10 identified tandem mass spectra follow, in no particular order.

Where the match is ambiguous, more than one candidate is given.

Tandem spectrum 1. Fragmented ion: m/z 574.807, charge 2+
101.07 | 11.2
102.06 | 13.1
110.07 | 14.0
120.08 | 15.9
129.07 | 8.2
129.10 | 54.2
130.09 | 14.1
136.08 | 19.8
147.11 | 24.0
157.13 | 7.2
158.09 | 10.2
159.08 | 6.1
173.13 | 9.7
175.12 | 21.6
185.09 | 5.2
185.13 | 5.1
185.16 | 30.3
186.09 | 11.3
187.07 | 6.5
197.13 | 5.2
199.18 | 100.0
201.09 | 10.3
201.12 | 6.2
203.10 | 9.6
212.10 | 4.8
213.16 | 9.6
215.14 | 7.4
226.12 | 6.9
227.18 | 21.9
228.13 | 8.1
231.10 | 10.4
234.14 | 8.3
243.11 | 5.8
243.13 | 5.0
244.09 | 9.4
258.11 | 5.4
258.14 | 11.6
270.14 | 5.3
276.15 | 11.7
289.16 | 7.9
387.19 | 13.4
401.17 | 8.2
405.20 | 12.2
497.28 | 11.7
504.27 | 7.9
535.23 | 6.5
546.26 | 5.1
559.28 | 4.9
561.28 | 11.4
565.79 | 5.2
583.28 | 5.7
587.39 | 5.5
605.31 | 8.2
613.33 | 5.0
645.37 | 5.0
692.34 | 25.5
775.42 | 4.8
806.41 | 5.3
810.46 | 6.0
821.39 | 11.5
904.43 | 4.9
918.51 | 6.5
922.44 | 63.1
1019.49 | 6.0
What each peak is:
102.06,imm(E)
129.10,y1-H2O
130.09,y1-NH3
147.11,y1
173.13,int TV-CO
197.13,int IT-H2O
199.18,a2
201.12,int TV
203.10,int TE-CO
215.14,int IT
227.18,b2
231.10,int TE
258.14,y2-H2O
276.15,y2
387.19,y3-H2O
405.20,y3
504.27,y4
605.31,y5
692.34,y6
821.39,y7
904.43,y8-H2O
922.44,y8
Hits:
#1 LITESTVEEK (0.99)
Elemental formula: C49H85N11O20 | Explained intensity: 55% | Observed mass: 1147.599 Da

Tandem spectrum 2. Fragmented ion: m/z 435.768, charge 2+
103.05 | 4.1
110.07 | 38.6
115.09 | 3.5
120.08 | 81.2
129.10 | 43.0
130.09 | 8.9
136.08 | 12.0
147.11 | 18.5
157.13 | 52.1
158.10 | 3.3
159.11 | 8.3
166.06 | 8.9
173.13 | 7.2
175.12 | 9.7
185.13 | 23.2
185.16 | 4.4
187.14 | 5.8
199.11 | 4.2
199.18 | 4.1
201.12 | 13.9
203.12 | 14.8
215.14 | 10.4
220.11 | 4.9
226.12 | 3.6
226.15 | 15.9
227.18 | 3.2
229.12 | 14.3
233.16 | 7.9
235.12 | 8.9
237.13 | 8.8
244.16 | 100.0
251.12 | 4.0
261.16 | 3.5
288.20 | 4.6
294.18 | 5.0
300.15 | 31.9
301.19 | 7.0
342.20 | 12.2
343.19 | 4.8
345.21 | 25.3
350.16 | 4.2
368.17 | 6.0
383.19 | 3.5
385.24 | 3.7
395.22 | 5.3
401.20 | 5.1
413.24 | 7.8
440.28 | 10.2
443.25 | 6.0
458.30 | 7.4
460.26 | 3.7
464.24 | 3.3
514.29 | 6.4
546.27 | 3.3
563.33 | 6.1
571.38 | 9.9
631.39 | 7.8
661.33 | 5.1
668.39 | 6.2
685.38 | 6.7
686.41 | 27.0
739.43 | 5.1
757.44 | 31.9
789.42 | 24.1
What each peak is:
129.10,y1-H2O
130.09,y1-NH3
147.11,y1
157.13,a2
185.13,b2
187.14,int LT-CO
199.11,int TP
199.18,int IL-CO
201.12,int DI-CO
215.14,int LT
226.15,y2-H2O
227.18,int IL
229.12,int DI
244.16,y2
300.15,b3
342.20,int DIL
345.21,y3
385.24,a4
413.24,b4
440.28,y4-H2O
443.25,int DILT
458.30,y4
571.38,y5
668.39,y6-H2O
686.41,y6
739.43,y7-H2O
757.44,y7
Hits:
#1 IADILTPK (0.99)
Elemental formula: C40H71N9O12 | Explained intensity: 59% | Observed mass: 869.521 Da

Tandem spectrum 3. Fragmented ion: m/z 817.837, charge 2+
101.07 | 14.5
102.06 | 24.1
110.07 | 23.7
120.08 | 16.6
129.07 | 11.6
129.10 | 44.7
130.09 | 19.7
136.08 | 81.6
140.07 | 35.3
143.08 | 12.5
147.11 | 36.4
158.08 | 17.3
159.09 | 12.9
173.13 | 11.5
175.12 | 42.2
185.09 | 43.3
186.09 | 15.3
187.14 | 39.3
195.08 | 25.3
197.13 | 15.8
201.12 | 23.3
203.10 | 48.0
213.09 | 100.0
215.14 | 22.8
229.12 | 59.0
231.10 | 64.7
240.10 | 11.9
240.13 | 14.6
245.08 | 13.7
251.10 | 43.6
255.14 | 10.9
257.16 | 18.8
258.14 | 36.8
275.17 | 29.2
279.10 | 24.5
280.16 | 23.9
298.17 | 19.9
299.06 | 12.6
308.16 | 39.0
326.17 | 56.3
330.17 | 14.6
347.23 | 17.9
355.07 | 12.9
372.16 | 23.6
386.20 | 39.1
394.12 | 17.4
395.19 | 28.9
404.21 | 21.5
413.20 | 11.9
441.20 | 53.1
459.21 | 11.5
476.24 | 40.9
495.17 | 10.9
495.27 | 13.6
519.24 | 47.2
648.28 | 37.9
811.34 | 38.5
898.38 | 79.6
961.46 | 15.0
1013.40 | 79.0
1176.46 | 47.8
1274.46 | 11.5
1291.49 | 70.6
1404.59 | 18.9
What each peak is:
101.07,imm(Q)
102.06,a1
129.10,y1-H2O
130.09,y1-NH3
136.08,imm(Y)
147.11,y1
187.14,int TI-CO
197.13,int TI-H2O
201.12,int ID-CO
203.10,a2
213.09,b2-H2O
215.14,int TI
229.12,int ID
231.10,b2
245.08,int ED
251.10,int SY
257.16,y2-H2O
258.14,y2-NH3
275.17,y2
279.10,int DY
326.17,b3-H2O
330.17,int TID
386.20,y3-H2O
394.12,int DYD
404.21,y3
441.20,b4-H2O
459.21,b4
495.17,int DSYE
519.24,y4
648.28,y5
811.34,y6
898.38,y7
1013.40,y8
1176.46,y9
1274.46,y10-NH3
1291.49,y10
1404.59,y11
Hits:
#1 ETIDYDSYEDEQK (0.99)
Elemental formula: C69H99N15O31 | Explained intensity: 71% | Observed mass: 1633.659 Da

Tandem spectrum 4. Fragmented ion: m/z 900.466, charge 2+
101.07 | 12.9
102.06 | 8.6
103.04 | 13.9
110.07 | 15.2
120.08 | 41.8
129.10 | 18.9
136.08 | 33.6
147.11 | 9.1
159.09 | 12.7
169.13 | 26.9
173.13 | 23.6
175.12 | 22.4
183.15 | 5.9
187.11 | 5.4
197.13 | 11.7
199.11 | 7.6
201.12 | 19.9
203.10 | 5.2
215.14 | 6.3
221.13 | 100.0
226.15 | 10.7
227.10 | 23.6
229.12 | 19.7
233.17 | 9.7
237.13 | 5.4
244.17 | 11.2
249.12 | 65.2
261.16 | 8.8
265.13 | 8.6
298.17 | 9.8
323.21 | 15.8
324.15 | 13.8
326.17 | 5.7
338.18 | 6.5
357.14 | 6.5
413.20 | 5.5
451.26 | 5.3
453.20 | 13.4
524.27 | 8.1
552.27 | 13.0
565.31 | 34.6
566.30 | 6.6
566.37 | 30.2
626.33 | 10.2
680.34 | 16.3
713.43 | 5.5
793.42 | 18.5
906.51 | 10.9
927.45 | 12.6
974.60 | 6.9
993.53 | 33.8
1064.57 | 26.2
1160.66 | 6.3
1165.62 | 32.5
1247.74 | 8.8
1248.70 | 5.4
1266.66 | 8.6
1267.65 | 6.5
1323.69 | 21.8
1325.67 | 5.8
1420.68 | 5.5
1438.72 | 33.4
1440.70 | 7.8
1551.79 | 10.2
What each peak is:
120.08,imm(F)
136.08,imm(Y)
173.13,int SL-CO
175.12,y1
201.12,int SL
203.10,int TT
221.13,a2
229.12,int ID
233.17,int FI-CO
249.12,b2
261.16,int FI
338.18,y2
451.26,y3
524.27,y9-NH3 2+
565.31,y4
680.34,y5
793.42,y6
906.51,y7
993.53,y8
1064.57,y9
1165.62,y10
1266.66,y11
1323.69,y12
1438.72,y13
1551.79,y14
Hits:
#1 TFIDGTTASLLDNLYR (0.99)
Elemental formula: C80H126N20O27 | Explained intensity: 60% | Observed mass: 1798.917 Da

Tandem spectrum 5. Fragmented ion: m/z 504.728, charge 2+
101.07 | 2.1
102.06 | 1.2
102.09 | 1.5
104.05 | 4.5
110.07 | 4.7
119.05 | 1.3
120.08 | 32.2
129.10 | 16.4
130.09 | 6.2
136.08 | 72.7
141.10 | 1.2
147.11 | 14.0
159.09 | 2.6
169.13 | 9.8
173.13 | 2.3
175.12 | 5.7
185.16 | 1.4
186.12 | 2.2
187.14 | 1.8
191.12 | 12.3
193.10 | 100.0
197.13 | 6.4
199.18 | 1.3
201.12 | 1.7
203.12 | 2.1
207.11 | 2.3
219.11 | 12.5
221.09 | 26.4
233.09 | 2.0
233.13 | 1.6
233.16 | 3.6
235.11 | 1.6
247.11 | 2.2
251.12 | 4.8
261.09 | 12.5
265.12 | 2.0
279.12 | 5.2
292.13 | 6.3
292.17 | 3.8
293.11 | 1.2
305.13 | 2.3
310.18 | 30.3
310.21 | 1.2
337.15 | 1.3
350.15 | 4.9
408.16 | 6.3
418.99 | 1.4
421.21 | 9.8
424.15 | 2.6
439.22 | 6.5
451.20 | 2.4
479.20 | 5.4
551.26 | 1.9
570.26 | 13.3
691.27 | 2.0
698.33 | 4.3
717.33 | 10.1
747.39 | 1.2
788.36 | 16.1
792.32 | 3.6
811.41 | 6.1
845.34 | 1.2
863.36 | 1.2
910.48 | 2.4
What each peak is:
102.06,imm(E)
104.05,imm(M)
120.08,imm(F)
129.10,y1-H2O
130.09,y1-NH3
136.08,imm(Y)
147.11,y1
191.12,int AF-CO
193.10,a2
207.11,int YA-CO
219.11,int AF
221.09,b2
233.09,int ME-CO
235.11,int YA
251.12,int FM-CO
261.09,int ME
265.12,int EY-CO
279.12,int FM
292.13,b3
292.17,y2-H2O
293.11,int EY
310.18,y2
350.15,int AFM
408.16,int FME
421.21,y3-H2O
424.15,int MEY
439.22,y3
479.20,int AFME
570.26,y4
717.33,y5
788.36,y6
Hits:
#1 GYAFMEYK (0.99)
Elemental formula: C48H65N9O13S | Explained intensity: 83% | Observed mass: 1007.441 Da

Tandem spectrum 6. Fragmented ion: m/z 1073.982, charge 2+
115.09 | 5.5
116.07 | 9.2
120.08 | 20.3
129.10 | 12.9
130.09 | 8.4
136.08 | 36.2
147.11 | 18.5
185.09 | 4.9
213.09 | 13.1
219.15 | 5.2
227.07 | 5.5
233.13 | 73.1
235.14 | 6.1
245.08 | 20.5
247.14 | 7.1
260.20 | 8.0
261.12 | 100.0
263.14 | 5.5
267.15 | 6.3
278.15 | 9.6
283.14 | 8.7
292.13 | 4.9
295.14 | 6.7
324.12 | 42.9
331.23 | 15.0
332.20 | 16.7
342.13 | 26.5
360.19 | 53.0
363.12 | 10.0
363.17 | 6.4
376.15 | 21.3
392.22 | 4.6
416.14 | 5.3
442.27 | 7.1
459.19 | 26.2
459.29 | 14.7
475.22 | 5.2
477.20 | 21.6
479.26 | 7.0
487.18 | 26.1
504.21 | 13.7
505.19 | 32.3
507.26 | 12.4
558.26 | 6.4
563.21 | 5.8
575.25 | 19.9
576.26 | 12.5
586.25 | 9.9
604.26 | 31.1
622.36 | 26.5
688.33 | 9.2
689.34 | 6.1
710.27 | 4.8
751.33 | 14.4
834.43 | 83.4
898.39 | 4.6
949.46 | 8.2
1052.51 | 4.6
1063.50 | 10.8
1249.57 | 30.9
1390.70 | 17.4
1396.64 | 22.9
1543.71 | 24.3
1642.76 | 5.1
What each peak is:
120.08,imm(F)
129.10,y1-H2O
130.09,y1-NH3
136.08,imm(Y)
147.11,y1
185.09,int DP-CO
213.09,int DP
219.15,int VF-CO
227.07,b2-H2O
233.13,int PY-CO
235.14,int YV-CO
245.08,b2
247.14,int VF
260.20,y2
261.12,int PY
263.14,int YV
267.15,int FF-CO
292.13,int YQ
295.14,int FF
324.12,b3-H2O
331.23,y3
342.13,b3
360.19,int PYV
363.17,int YQA
376.15,int DPY
416.14,int GEND
442.27,y4-NH3
459.29,y4
475.22,int DPYV
477.20,a4
487.18,b4-H2O
504.21,int PDYQ
505.19,b4
575.25,int PDYQA
586.25,b5-H2O
604.26,b5
622.36,y5
688.33,int PDYQAI
751.33,b6
834.43,y7
898.39,b7
949.46,y8
1063.50,y9
1249.57,y11
1396.64,y12
1543.71,y13
1642.76,y14
Hits:
#1 EDPYVFFGENDPDYQAIK (0.99)
Elemental formula: C99H135N21O33 | Explained intensity: 85% | Observed mass: 2145.949 Da

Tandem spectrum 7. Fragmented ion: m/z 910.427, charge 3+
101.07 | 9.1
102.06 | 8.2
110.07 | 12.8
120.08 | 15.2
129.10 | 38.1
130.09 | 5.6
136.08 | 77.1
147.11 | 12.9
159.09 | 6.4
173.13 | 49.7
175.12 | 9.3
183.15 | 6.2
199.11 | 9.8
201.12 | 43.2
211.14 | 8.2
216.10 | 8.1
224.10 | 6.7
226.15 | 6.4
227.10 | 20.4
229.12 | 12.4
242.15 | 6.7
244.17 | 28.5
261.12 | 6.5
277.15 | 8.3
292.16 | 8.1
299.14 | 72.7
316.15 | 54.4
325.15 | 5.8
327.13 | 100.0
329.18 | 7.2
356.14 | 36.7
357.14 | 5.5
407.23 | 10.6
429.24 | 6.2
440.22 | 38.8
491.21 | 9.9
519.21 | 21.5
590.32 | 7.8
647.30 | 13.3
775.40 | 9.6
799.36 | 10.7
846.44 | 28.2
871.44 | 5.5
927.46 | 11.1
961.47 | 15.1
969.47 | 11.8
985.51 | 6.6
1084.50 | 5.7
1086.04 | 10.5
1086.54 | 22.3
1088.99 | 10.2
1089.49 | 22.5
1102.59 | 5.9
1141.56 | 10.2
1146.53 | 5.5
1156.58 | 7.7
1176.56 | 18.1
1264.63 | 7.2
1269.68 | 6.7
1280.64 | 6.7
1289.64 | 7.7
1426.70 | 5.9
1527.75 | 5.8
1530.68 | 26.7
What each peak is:
102.06,imm(E)
129.10,y1-H2O
130.09,y1-NH3
136.08,imm(Y)
147.11,y1
226.15,y2-H2O
244.17,y2
299.14,a2
327.13,b2
356.14,int PEE
407.23,y3
440.22,b3
519.21,int PEEY
647.30,int PEEYK
799.36,y7
969.47,y9
1084.50,y10
1088.99,y19 2+
1089.49,y19 2+ isotope
1530.68,y14
Hits:
#1 YYLLPEEYKPYADDGLGYGDYPK (0.90)
Elemental formula: C130H177N25O40 | Explained intensity: 51% | Observed mass: 2728.259 Da

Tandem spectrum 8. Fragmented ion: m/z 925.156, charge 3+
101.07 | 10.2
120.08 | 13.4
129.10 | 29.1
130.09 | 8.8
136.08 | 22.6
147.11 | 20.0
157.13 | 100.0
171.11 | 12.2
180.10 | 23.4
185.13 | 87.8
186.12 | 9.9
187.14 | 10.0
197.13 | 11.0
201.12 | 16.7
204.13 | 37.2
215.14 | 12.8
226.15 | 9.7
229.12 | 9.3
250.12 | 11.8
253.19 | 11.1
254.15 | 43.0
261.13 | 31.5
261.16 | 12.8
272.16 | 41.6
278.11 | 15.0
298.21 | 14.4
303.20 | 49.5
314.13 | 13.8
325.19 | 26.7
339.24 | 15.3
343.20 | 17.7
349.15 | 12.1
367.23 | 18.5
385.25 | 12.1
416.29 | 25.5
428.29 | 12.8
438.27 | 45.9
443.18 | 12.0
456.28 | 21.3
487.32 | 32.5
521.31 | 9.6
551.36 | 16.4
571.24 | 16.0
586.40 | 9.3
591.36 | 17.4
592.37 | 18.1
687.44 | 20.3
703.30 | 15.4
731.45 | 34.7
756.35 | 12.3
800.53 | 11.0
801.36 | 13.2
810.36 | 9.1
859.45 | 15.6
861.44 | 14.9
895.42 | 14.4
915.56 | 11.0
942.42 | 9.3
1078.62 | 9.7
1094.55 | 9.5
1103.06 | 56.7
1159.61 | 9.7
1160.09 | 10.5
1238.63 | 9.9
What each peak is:
101.07,imm(Q)
129.10,y1-H2O
130.09,y1-NH3
136.08,imm(Y)
147.11,y1
157.13,a2
171.11,int LG
185.13,b2
186.12,y2-H2O
187.14,int TL-CO
197.13,int TL-H2O
201.12,int TV
204.13,y2
215.14,int TL
229.12,int DI
254.15,int LGT-H2O
272.16,int LGT
298.21,b3
303.20,y3
314.13,int PTD
349.15,int GQY
385.25,int ILGT
416.29,y4
428.29,a5
438.27,b5-H2O
443.18,int PTDE
456.28,b5
487.32,y5
551.36,b6-H2O
571.24,int PTDEQ
586.40,y6
687.44,y7
800.53,y8
915.56,y9
1078.62,y10
1094.55,b21 2+
1103.06,y21 2+
1238.63,y24 2+
Hits:
#1 AILGTLPTDEQGKDAGQYDITVAIVGK (0.99)
Elemental formula: C122H201N31O42 | Explained intensity: 69% | Observed mass: 2772.446 Da

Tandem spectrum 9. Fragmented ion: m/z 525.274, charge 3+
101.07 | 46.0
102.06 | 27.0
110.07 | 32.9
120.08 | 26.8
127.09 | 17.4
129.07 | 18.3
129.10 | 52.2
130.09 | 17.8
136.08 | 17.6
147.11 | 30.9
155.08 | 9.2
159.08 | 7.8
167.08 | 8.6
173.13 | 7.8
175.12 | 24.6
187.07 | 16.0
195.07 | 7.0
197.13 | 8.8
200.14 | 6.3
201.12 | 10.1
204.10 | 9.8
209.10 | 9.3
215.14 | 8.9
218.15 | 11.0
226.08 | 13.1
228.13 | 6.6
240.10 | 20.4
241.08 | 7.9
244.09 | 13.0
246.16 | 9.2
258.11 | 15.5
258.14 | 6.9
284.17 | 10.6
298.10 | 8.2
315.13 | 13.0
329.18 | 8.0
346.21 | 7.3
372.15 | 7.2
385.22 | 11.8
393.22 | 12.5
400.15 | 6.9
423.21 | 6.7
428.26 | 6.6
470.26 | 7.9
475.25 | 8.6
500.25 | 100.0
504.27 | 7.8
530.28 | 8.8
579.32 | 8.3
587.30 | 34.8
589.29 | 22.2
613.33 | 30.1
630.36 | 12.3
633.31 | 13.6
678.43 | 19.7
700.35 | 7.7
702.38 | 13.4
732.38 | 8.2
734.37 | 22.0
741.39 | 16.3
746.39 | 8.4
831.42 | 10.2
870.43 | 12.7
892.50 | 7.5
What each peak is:
101.07,imm(Q)
102.06,imm(E)
129.10,y1-H2O
130.09,y1-NH3
147.11,y1
258.14,y2-H2O
504.27,y4
633.31,y5
746.39,y6
Hits:
#1 KNLTQDQLEDLEK (0.90)
Elemental formula: C66H112N18O26 | Explained intensity: 21% | Observed mass: 1572.800 Da

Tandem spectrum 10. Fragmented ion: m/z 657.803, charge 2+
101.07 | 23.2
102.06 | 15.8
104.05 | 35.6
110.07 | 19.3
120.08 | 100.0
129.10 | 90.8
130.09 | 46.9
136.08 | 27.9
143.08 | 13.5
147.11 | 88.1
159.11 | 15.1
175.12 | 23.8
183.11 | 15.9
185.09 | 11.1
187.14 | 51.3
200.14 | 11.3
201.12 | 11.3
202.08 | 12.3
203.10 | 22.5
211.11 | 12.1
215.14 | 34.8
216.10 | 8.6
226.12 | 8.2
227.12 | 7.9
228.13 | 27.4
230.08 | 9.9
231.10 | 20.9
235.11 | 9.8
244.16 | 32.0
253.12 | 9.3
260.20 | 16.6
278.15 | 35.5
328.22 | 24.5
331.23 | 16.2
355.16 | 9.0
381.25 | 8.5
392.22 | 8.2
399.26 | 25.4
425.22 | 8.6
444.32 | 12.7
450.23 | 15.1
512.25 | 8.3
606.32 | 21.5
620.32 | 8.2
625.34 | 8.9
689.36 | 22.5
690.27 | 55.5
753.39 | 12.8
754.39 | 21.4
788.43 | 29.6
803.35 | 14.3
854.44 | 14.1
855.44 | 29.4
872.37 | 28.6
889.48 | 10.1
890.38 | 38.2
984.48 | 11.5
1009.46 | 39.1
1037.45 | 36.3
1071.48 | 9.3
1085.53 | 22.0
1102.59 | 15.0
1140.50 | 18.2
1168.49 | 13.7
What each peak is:
102.06,imm(E)
104.05,imm(M)
120.08,imm(F)
129.10,y1-H2O
130.09,y1-NH3
147.11,y1
227.12,b2-NH3
278.15,y2
425.22,y3
512.25,y4
625.34,y5
690.27,b6
803.35,b7
872.37,b8-H2O
890.38,b8
1009.46,a9
1037.45,b9
1140.50,a10
1168.49,b10
Hits:
#1 SRDESDLSFMK (0.99)
Elemental formula: C54H87N15O21S | Explained intensity: 46% | Observed mass: 1313.591 Da

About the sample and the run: In terms of species, the sample is from Drosophila melanogaster. The sample was digested using trypsin. The spectra come from Q Exactive, and fragmentation was by HCD.